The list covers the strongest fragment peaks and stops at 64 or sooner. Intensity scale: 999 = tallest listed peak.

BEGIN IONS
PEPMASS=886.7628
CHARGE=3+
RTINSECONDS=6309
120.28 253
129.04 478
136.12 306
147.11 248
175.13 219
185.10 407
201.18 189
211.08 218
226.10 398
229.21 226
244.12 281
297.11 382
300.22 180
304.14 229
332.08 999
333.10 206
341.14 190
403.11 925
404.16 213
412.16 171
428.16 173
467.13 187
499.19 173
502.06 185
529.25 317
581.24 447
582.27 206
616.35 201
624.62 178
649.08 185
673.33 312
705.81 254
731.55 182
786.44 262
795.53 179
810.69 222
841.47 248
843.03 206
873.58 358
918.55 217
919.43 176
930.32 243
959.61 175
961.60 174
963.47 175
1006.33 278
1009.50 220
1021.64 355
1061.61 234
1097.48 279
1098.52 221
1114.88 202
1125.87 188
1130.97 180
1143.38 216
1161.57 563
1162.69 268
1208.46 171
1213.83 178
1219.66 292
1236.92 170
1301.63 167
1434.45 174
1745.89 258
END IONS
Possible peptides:
1. (+42.01)-AAFAVDPQAPTLGSEPMM(+15.99)LGSPTSPK: medium
2. (+42.01)-AAFAVDPQAPTLGSEPM(+15.99)MLGSPTSPK: very low
Observed mass: 2657.267 Da
Annotated peaks under the best match: 332.08 [b3+], 403.11 [b4+], 1161.57 [y11+], 129.04 [y1-H2O+], 581.24 [y11++], 185.10 [b2+], 226.10 [y2-H2O+], 873.58 [y17++], 1021.64 [y20++], 529.25 [y5+], 673.33 [y7+], 244.12 [y2+], 1162.69 [y11+ M+1], 786.44 [y8+], 1745.89 [y17+], 147.11 [y1+], 304.14 [a3+], 404.16 [b4+ M+1], 616.35 [y6+], 467.13 [y9++], 1208.46 [b24++]

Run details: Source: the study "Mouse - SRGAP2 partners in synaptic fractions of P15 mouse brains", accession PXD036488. Species sampled: Mus musculus. Recorded for this sample: strain: Swiss; material: brain synaptic membrane fraction; time: postnatal day 15; extract: co-immunoprecipitation, on-bead tryptic digest. The peptides result from digestion with trypsin. The spectra come from Orbitrap Fusion, and fragmentation was by HCD. Fragment tolerance: 0.5 m/z.